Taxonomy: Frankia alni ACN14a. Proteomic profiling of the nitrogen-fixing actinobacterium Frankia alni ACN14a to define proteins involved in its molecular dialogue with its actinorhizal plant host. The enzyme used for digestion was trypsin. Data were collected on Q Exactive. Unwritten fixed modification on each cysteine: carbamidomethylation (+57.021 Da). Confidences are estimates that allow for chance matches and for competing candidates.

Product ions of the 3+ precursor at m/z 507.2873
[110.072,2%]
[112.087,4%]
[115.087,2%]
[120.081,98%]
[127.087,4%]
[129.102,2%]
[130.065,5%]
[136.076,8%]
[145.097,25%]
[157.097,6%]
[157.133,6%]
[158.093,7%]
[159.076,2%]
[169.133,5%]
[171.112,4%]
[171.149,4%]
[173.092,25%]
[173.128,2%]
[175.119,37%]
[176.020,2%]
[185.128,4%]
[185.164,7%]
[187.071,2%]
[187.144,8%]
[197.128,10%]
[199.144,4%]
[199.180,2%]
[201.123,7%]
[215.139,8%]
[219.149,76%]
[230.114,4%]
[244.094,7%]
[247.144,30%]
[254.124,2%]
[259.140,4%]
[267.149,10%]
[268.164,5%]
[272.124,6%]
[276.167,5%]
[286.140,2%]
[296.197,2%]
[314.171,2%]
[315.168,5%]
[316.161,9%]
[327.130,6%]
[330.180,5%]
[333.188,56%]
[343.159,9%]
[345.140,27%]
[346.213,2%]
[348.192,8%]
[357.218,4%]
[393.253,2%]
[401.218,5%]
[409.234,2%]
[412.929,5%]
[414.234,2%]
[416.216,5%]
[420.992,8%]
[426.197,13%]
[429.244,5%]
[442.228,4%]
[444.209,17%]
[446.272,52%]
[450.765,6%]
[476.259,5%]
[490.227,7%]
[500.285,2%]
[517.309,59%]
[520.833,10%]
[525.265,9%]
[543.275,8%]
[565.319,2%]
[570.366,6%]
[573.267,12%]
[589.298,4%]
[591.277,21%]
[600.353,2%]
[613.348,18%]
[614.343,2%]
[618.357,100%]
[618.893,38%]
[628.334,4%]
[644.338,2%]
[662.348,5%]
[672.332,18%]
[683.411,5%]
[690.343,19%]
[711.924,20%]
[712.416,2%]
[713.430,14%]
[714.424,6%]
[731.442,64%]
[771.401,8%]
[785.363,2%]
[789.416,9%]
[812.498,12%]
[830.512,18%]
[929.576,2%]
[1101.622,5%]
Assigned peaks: Imm-R-NH3 112.09, Imm-F 120.08, internal-TA-CO 145.10, internal-AL-CO 157.13, y1-NH3 158.09, internal-GT 159.08, internal-LG 171.11, internal-VV-CO 171.15, internal-TA 173.09, internal-VT-CO 173.13, y1 175.12, internal-AL 185.13, internal-LT-CO 187.14, internal-LT-H2O 197.13, internal-VV 199.14, internal-VT 201.12, internal-LT 215.14, a2 219.15, internal-TAG 230.11, internal-AGD 244.09, b2 247.14, y2-NH3 259.14, internal-GDV 272.12, y2 276.17, internal-DVV 314.17, y3-NH3 316.16, b3-H2O 330.18, y3 333.19, internal-AGDV 343.16, internal-TAGD 345.14, b3 348.19, y7-H2O^2 357.22, b4-H2O 401.22, y4-NH3 429.24, y4 446.27, y5-NH3 500.29, y5 517.31, b6-H2O 573.27, b6 591.28, y6 618.36, a7 662.35, b7-H2O 672.33, b7 690.34, y7-H2O 713.43, y7 731.44, b8-H2O 771.40, b8 789.42, y8-H2O 812.50, y8 830.51, y9 929.58, y11 1101.62
Leading candidate: FVTAGDVVLTALGTR
How sure: 99%
Molecular formula: C68H114N18O21
Calculated mass: 1518.8406 Da
Cleavages seen: 12 of 14
Organism: Frankia alni
Measured neutral mass: 1518.840 Da